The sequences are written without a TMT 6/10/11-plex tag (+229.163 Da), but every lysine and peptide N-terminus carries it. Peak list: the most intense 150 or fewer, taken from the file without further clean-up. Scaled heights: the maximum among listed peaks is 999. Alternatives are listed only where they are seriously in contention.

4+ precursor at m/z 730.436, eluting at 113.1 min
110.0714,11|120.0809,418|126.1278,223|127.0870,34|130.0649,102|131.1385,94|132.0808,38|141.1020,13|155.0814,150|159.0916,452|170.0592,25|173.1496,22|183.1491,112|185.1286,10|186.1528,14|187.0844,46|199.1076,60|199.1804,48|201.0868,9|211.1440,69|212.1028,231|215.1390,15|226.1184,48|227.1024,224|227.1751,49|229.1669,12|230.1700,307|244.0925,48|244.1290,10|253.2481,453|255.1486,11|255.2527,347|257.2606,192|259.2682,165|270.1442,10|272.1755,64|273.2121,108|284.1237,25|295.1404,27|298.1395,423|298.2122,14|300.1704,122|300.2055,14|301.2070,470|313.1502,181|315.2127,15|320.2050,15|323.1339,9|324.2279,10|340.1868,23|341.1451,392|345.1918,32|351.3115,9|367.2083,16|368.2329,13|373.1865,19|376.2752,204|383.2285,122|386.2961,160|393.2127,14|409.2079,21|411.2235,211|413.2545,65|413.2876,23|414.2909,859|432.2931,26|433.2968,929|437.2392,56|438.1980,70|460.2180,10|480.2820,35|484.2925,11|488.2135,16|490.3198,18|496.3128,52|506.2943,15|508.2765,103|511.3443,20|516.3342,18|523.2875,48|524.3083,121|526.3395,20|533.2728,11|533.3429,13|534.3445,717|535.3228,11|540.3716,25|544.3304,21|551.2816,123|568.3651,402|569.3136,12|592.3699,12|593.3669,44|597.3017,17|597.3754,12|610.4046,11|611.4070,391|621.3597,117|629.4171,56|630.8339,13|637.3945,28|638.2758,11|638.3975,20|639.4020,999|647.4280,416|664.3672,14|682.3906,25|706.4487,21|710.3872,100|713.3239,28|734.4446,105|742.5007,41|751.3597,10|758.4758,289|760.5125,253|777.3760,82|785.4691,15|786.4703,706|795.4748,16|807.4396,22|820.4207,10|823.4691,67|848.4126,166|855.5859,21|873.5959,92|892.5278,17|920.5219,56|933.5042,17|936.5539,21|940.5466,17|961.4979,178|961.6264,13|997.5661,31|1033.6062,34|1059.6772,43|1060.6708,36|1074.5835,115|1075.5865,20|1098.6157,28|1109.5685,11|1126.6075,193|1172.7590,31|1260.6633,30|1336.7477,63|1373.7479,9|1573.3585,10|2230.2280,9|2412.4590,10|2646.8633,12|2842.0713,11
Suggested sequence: ALPGAFPGGEPLPEAILWLLLTGK 0.99
PTMs: only the fixed ones
Molecular formula: C135[13C]8H226N28[15N]2O34
Bond coverage: 18 of 23
Protein match: Citrate synthase (KIW84_013593, A0A9D5GYC5)
Location: 111-134
Residues the ladder does not order: P7-G8, P11-L12, P13-I16
Assigned peaks:
| m/z | ion |
|---|---|
| 120.0809 | imm. F |
| 126.1278 | reporter ion |
| 127.0870 | internal PG-CO |
| 131.1385 | reporter ion |
| 155.0814 | internal PG |
| 159.0916 | imm. W |
| 183.1491 | internal LP-CO |
| 185.1286 | internal AI |
| 199.1076 | internal EP-CO |
| 199.1804 | internal IL-CO |
| 201.0868 | internal EA |
| 211.1440 | internal LP |
| 212.1028 | internal PGG |
| 215.1390 | internal LT |
| 226.1184 | internal PGA |
| 227.1024 | internal EP |
| 227.1751 | internal IL |
| 230.1700 | intact tag |
| 244.0925 | internal GGE |
| 272.1755 | internal LW-CO |
| 273.2121 | a1 |
| 284.1237 | internal GEP |
| 298.1395 | internal PEA |
| 298.2122 | internal AIL |
| 300.1704 | internal LW |
| 301.2070 | b1 |
| 315.2127 | y4-H2O^2+ |
| 340.1868 | internal EPL |
| 341.1451 | internal PGGE |
| 373.1865 | internal PGAF |
| 376.2752 | y1 |
| 386.2961 | a2 |
| 411.2235 | internal LPEA |
| 413.2545 | internal ILW |
| 414.2909 | b2 |
| 433.2968 | y2 |
| 437.2392 | internal EPLP |
| 438.1980 | internal PGGEP |
| 484.2925 | internal AILW |
| 508.2765 | internal PLPEA |
| 511.3443 | b3 |
| 516.3342 | y3-H2O |
| 524.3083 | internal PEAIL |
| 526.3395 | internal ILWL |
| 534.3445 | y3 |
| 540.3716 | a4 |
| 551.2816 | internal PGGEPL |
| 568.3651 | b4 |
| 611.4070 | a5 |
| 621.3597 | internal PLPEAI |
| 629.4171 | y4-H2O |
| 639.4020 | b5 |
| 647.4280 | y4 |
| 710.3872 | internal PEAILW |
| 742.5007 | y5-H2O |
| 758.4758 | a6 |
| 760.5125 | y5 |
| 786.4703 | b6 |
| 855.5859 | y6-H2O |
| 873.5959 | y6 |
| 940.5466 | b8 |
| 997.5661 | b9 |
| 1059.6772 | y7 |
| 1098.6157 | a10 |
| 1126.6075 | b10 |
| 1172.7590 | y8 |
| 1336.7477 | b12 |

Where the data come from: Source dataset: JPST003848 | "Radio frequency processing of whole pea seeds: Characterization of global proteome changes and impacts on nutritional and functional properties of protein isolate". Organism of origin: Lathyrus oleraceus subsp. oleraceus. Protein digestion was performed with trypsin. Acquisition instrument: Q Exactive.